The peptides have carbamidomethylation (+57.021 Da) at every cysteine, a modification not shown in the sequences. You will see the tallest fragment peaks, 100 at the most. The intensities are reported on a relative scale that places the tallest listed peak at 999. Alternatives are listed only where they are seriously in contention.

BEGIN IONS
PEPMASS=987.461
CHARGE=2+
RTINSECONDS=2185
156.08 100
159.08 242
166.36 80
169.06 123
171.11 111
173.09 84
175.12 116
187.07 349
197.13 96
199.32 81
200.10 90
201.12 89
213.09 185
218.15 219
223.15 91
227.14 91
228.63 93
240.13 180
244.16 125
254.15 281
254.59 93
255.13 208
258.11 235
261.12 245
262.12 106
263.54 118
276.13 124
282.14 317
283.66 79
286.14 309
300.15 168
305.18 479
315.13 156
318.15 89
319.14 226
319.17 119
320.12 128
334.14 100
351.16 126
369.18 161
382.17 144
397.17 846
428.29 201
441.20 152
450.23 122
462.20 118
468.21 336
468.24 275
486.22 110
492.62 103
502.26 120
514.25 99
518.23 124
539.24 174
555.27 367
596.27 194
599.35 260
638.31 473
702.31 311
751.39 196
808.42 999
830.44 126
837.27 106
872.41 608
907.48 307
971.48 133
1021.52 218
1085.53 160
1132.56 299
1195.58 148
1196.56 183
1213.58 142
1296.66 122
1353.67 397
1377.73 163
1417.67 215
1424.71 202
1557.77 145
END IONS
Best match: EGLDAAGFQNVGIM[+15.9949]SYSAK
Reliability: 99%
Elemental formula: C85H132N22O30S; Calculated mass: 1972.9200 Da; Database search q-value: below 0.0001; Source protein: Delta-aminolevulinic acid dehydratase (Fjoh_0957, A5FLC6); Position in protein: 178-196; Protein's organism: Flavobacterium johnsoniae; Observed mass: 1972.907 Da
Peak annotations: 808.42 y8-CH4SO, 397.17 b4-H2O, 872.41 y8, 305.18 y3, 638.31 y6-CH4SO, 1353.67 y13-CH4SO, 555.27 y5, 187.07 b2, 468.21 b5-H2O, 282.14 b3-H2O, 702.31 y6, 286.14 internal GLD, 907.48 y9-CH4SO, 468.24 y4, 159.08 a2, 258.11 internal DAA, 218.15 y2, 1021.52 y10-CH4SO, 1417.67 y13, 1424.71 y14-CH4SO, 751.39 y7-CH4SO, 596.27 b7-H2O, 1196.56 y11-NH3, 539.24 b6-H2O, 300.15 b3, 1085.53 y10, 315.13 internal DAAG, 1195.58 y11-H2O, 1213.58 y11, 971.48 y9, 276.13 internal AGF, 169.06 b2-H2O, 450.23 y4-H2O, 486.22 b5, 200.10 internal AAG, 318.15 internal GIM[+15.9949], 201.12 y2-NH3

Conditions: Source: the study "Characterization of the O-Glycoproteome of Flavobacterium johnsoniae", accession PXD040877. Biological source: Flavobacterium johnsoniae UW101. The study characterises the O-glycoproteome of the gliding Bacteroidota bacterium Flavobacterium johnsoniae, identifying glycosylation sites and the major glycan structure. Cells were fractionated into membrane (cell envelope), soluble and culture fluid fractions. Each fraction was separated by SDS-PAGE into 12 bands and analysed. Recorded for this sample: strain: UW101; material: soluble fraction; extract: SDS-PAGE gel bands, trypsin digest. The proteins had been digested by trypsin. The peptides were measured on Orbitrap Fusion Lumos.